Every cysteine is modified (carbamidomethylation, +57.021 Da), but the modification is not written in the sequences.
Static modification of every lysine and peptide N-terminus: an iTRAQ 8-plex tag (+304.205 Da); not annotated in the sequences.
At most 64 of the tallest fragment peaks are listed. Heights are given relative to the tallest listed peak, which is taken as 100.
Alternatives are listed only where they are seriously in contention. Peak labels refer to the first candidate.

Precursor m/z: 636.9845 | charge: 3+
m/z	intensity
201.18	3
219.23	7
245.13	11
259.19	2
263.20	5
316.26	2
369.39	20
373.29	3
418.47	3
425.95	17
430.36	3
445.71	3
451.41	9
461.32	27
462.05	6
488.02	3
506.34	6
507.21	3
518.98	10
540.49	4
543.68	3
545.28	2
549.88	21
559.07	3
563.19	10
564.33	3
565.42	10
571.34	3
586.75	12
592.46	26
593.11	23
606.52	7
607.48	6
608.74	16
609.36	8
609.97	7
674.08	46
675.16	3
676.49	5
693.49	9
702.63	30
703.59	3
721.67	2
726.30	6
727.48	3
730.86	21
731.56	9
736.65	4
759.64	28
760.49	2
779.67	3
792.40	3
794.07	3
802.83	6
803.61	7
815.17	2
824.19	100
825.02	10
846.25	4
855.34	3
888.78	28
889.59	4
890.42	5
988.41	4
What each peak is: {"263.20": "y(2)", "506.34": "y(5)", "563.19": "y(6)", "726.30": "y(7)", "988.41": "y(9)", "369.39": "b(1)(2+)", "425.95": "b(2)(2+)", "461.32": "b(3)(2+)", "518.98": "b(4)(2+)", "592.46": "b(5)(2+)", "674.08": "b(6)(2+)", "702.63": "b(7)(2+)", "730.86": "b(8)(2+)", "759.64": "b(9)(2+)", "824.19": "b(10)(2+)", "888.78": "b(11)(2+)", "245.13": "y(2)-H2O", "693.49": "b(7)-H2O(2+)", "507.21": "y(5) iso1", "564.33": "y(6) iso1", "727.48": "y(7) iso1"}
Peptide candidates:
  KLADM(+15.99)YGGGEED	0.99
Mods: oxidation on M5
Formula: C67[13C]14H129N19[15N]2O29S
Monoisotopic mass: 1907.9396 Da
Mass error: -4.2 ppm
Explained intensity: 62%
Precursor neutral mass: 1907.932 Da

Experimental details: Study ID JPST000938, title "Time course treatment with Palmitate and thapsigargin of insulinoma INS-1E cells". The sample was prepared from Rattus rattus. The peptides come from proteins digested with trypsin. Spectra from LTQ Orbitrap Velos, fragmentation method CID. MS2 resolution: low (0.5 m/z tolerance).